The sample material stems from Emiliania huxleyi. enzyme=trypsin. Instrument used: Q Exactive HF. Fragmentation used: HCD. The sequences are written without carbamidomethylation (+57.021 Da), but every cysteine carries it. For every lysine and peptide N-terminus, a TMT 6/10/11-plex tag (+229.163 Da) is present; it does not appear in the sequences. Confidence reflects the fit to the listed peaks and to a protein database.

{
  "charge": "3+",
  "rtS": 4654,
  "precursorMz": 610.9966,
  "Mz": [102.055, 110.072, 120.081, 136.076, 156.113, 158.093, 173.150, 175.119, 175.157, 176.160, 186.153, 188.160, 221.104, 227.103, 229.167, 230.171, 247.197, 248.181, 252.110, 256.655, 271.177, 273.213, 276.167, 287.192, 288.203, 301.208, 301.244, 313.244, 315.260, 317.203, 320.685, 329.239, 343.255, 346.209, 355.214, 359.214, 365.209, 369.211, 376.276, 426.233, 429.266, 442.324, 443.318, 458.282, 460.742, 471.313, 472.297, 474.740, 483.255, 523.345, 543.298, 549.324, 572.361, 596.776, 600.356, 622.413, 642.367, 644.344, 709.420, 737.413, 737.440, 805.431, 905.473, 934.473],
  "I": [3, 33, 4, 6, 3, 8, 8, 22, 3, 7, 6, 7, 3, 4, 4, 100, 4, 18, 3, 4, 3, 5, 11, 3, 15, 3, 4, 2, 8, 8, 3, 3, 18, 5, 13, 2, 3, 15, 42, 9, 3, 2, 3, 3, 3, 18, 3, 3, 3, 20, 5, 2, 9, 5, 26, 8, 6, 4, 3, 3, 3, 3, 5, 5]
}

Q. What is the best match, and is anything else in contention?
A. LQEHNNEDVFK [99%]

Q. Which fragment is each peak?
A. E immonium 102.06, H immonium 110.07, F immonium 120.08, tag ion 230.17, int. HN 252.11, a1+ 315.26, b1+ 343.26, b4++ 369.21, y1+ 376.28, b5++ 426.23, a2+ 443.32, b2+ 471.31, b6-NH3++ 474.74, b6++ 483.26, y2+ 523.35, a3+ 572.36, b8-NH3++ 596.78, b3+ 600.36, y3+ 622.41, a4+ 709.42, b4+ 737.41, y4+ 737.44

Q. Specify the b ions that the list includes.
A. b1, b2, b3, b4, b5 and b6.